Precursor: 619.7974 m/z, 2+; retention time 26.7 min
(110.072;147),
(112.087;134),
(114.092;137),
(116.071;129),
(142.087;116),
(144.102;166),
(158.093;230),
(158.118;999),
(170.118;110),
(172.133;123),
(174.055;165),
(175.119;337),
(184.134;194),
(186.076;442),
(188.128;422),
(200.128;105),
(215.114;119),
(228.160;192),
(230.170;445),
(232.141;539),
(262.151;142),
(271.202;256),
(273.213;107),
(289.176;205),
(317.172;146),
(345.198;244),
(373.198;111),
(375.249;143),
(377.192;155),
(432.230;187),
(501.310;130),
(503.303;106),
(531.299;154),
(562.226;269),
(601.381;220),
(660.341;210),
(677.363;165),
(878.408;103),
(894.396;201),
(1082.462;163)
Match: (+229.16)-DSVEW(+31.99)EGR
Est. probability: 90%
Chemical formula: C49[13C]4H80N13[15N]O20 | Calculated mass: 1237.5778 Da | Precursor mass error: +2.0 ppm | Protein match: Elongator complex protein 5 (Elp5, Q99L85) | Protein's organism: Mus musculus
Labelled peaks:
m/z 112.087: imm R-NH3
m/z 158.093: y(1)-NH3+
m/z 175.119: y(1)+
m/z 215.114: y(2)-NH3+
m/z 230.170: tag ion
m/z 232.141: y(2)+
m/z 345.198: b(1)+
m/z 432.230: b(2)+
m/z 503.303: a(3)+
m/z 531.299: b(3)+
m/z 562.226: y(4)-NH3+
m/z 660.341: b(4)+
m/z 878.408: b(5)+
m/z 894.396: y(7)+

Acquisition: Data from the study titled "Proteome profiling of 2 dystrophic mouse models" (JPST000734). organism=Mus musculus. Sample details: strain: C57BL/6 background; material: tibialis anterior muscle; health: mixed: healthy and Duchenne muscular dystrophy models; multiplexed genotypes: wild type, mdx, mdx52 (3 mice each); fraction: IEF fraction 21. Digested with trypsin. Instrument used: Q Exactive. Fragmentation used: HCD.